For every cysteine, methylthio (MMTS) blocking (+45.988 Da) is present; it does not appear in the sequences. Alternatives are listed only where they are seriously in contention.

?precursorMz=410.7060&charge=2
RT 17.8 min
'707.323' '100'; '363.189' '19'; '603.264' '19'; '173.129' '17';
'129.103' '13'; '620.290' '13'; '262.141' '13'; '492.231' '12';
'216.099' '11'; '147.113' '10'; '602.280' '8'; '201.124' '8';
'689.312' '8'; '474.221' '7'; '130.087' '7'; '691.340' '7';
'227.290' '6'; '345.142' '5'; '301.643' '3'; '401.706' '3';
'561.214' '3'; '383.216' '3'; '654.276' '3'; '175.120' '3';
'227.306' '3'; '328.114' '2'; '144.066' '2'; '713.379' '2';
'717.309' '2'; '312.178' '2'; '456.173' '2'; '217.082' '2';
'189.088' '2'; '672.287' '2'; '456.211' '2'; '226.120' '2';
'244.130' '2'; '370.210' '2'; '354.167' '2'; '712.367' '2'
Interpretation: ISQETDK (99%)
Molecular formula: C33H57N9O15 | Mass error: +0.0 ppm | Intensity explained: 85% | Cleavages seen: 6 of 6 | Residues the ladder does not order: none
Fragment matches: 707.323 is y(6); 363.189 is y(3); 603.264 is y(5)-NH3; 173.129 is a(2); 129.103 is y(1)-H2O; 620.290 is y(5); 262.141 is y(2); 492.231 is y(4); 216.099 is internal SQ; 147.113 is y(1); 602.280 is y(5)-H2O; 201.124 is b(2); 689.312 is y(6)-H2O; 474.221 is y(4)-H2O; 130.087 is y(1)-NH3; 345.142 is internal SQE; 301.643 is y(5)-H2O(2+); 401.706 is parent-H2O(2+); 217.082 is internal TD; 189.088 is internal TD-CO; 244.130 is y(2)-H2O; 354.167 is y(6)(2+)

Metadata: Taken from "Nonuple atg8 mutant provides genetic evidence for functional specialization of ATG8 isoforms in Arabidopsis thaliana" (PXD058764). The sample material stems from Arabidopsis thaliana. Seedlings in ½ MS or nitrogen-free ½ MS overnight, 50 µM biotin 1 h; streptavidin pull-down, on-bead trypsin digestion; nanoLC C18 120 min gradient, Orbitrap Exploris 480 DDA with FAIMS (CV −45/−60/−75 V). The sample: strain: Col-0; material: seedlings, 7-day-old; extract: streptavidin pull-down of biotinylated proteins, on-bead trypsin digest. Proteolysis: trypsin. How were the spectra acquired? On Orbitrap Exploris 480, using HCD.